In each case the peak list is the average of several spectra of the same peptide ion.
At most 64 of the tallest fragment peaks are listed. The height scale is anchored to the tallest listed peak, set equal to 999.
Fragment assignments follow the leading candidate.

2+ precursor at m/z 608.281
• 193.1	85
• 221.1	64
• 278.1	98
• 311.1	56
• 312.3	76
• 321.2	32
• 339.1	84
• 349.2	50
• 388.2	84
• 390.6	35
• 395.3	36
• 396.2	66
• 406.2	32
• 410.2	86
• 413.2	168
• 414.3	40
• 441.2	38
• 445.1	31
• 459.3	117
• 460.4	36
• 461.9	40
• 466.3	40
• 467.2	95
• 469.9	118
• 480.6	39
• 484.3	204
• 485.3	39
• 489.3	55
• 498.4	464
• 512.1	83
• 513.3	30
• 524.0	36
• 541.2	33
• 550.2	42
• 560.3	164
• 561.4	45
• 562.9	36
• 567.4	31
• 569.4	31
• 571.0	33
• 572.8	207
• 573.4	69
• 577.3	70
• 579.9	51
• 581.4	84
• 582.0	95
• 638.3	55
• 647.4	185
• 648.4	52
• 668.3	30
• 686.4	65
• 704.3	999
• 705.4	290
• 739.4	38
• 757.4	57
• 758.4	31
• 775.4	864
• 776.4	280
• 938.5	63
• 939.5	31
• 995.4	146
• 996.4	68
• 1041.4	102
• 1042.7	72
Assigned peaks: 704.3 [y6]; 775.4 [y7]; 498.4 [y9^2]; 705.4 [y6 iso1]; 776.4 [y7 iso1]; 484.3 [a5]; 647.4 [y5]; 413.2 [a4]; 560.3 [y4]; 995.4 [y9]; 469.9 [y8^2]; 459.3 [y3]; 1041.4 [b10]; 278.1 [b3]; 193.1 [a2]; 388.2 [y7^2]; 512.1 [b5]; 312.3 [y2]; 996.4 [y9 iso1]; 686.4 [y6-H2O]; 221.1 [b2]; 938.5 [y8]; 638.3 [b7-H2O]; 648.4 [y5 iso1]; 579.9 [y10^2]; 561.4 [y4 iso1]; 739.4 [b8-H2O]; 460.4 [y3 iso1]; 541.2 [a6]; 569.4 [b6]; 939.5 [y8 iso1]
Interpretation: GYGYAGSTFHR
Reliability: 99%
Chemical formula: C55H74N16O16; Calculated mass: 1214.5469 Da; Bonds covered: 10 of 10; Source protein: Peptidyl-prolyl cis-trans isomerase (ppi1, P18253); Taxon: Schizosaccharomyces pombe; Order taken from the database: none

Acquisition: The sample originates from Schizosaccharomyces pombe. Ions fragmented via CID. MS2 resolution: low (0.5 m/z tolerance).